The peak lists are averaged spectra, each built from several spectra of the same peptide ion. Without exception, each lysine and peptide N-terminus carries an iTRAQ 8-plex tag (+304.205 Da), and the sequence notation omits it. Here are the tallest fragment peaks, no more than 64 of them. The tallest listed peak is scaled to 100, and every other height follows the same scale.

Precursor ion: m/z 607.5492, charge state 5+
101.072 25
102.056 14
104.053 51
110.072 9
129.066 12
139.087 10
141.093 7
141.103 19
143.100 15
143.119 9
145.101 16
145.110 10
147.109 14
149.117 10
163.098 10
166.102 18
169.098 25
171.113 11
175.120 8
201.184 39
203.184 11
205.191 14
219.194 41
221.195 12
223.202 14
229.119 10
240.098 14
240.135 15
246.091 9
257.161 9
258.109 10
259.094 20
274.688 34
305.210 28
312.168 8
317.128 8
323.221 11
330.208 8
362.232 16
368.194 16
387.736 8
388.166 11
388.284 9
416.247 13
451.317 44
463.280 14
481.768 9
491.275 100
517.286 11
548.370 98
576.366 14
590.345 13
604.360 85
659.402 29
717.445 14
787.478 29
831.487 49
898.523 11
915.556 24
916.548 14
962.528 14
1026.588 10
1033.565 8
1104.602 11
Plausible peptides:
1) GEILGGMAAVEQPEKPAAQPK 0.99
Mods: only the fixed ones
Chemical formula: C113[13C]21H225N34[15N]3O39S
Share of listed intensity explained: 69%
Protein: Small ribosomal subunit protein uS3 (rpsC, P0A7V3)
Taxon: Escherichia coli
Marked peaks: 101.072 imm Q, 102.056 imm E, 104.053 imm M, 141.103 int PA-CO, 143.119 int LG-CO, 169.098 int PA, 171.113 int LG, 229.119 int VE, 240.098 int EQ-H2O, 240.135 int PAA, 246.091 int GGM, 258.109 int EQ, 274.688 y2 2+, 305.210 intact tag, 317.128 int GGMA, 330.208 y3-NH3 2+, 362.232 b1, 368.194 int PAAQ, 451.317 y1, 463.280 a2, 491.275 b2, 548.370 y2, 576.366 a3, 604.360 b3, 659.402 y3-NH3, 717.445 b4, 787.478 y9 2+, 831.487 b6, 898.523 y6-NH3, 915.556 y6, 916.548 y6 M+1, 962.528 b7, 1033.565 b8, 1104.602 b9

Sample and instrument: Sample from Escherichia coli. Fragmentation | HCD.